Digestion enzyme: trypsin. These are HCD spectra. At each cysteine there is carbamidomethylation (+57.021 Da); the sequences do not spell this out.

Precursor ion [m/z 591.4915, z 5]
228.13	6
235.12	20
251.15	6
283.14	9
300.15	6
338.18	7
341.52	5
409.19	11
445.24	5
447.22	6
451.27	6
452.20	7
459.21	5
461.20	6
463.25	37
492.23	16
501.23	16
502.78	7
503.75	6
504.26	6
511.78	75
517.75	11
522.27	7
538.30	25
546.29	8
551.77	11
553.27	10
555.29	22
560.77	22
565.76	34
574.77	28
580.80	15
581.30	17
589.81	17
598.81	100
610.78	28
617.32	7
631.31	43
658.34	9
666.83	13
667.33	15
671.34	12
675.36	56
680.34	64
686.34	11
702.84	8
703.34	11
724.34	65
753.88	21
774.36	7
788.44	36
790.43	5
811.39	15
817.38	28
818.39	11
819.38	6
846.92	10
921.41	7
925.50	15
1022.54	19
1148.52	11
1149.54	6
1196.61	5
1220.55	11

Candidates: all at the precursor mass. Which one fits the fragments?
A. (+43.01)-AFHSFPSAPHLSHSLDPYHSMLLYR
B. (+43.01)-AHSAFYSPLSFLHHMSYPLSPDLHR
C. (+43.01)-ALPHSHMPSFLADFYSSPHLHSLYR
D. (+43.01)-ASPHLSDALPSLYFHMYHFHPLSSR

C, which is (+43.01)-ALPHSHMPSFLADFYSSPHLHSLYR. Per candidate, the matched b and y ions number 4 for A, 2 for B, 27 for C and 0 for D.

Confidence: high
Ions assigned: 598.81 is y10 2+ | 511.78 is y8 2+ | 724.34 is b13 2+ | 680.34 is y11 2+ | 675.36 is y5 | 631.31 is b11 2+ | 463.25 is y7 2+ | 788.44 is y6 | 565.76 is b10-H2O 2+ | 574.77 is b10 2+ | 817.38 is b7 | 538.30 is y4 | 555.29 is y9 2+ | 753.88 is y12 2+ | 235.12 is int(PH) | 1022.54 is y8 | 589.81 is y10-H2O 2+ | 501.23 is b9 2+ | 492.23 is b9-H2O 2+ | 925.50 is y7 | 811.39 is y13 2+ | 667.33 is b12 2+ isotope | 666.83 is b12 2+ | 671.34 is y11-H2O 2+ | 409.19 is b7 2+ | 686.34 is b6 | 1148.52 is b10 | 846.92 is y14 2+ | 658.34 is y5-NH3 | 546.29 is y9-H2O 2+ | 502.78 is y8-H2O 2+ | 338.18 is y2 | 451.27 is y3 | 300.15 is int(LAD) | 251.15 is int(HL) | 228.13 is b2 | 341.52 is y8 3+ | 445.24 is int(PSFL) | 459.21 is int(PHSH) | 1196.61 is y10